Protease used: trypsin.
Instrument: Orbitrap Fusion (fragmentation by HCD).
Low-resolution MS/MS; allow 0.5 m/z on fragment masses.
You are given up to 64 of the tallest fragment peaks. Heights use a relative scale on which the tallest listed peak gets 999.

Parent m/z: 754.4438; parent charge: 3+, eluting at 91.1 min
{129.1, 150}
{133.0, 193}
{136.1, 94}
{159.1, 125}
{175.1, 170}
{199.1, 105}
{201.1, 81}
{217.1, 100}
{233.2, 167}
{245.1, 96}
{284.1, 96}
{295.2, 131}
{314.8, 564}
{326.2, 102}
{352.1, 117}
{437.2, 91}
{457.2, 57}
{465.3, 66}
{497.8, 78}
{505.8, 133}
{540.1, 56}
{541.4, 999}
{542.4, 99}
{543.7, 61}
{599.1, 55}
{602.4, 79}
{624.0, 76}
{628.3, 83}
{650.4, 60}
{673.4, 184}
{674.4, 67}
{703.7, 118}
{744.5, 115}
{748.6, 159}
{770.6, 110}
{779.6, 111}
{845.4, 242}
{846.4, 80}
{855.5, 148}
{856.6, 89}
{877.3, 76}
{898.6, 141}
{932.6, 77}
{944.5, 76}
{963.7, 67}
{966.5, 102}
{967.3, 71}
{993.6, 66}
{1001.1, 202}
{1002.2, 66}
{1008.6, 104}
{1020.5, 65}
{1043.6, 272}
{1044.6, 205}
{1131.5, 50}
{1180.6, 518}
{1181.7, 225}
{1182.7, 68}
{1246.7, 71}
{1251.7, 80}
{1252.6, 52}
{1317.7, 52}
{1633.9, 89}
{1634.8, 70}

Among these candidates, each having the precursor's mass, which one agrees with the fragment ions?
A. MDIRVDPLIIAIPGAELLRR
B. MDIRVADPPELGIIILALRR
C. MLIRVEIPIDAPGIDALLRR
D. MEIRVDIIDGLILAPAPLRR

The answer is C, MLIRVEIPIDAPGIDALLRR. Totals of matched b and y ions: 3 for A, 9 for B, 17 for C and 10 for D.

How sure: almost certain
Peak identities: 541.4 is y10++; 314.8 is y5++; 1180.6 is b10; 1181.7 is b10 M+1; 673.4 is y18+++; 175.1 is y1; 748.6 is precursor-H2O+++; 855.5 is b7; 505.8 is y9++; 703.7 is b13++; 966.5 is b18++; 217.1 is a2; 245.1 is b2; 1633.9 is b15; 628.3 is y5; 1251.7 is b11; 1634.8 is b15 M+1; 993.6 is y9-NH3; 457.2 is y8++; 599.1 is y11++; 1252.6 is b11 M+1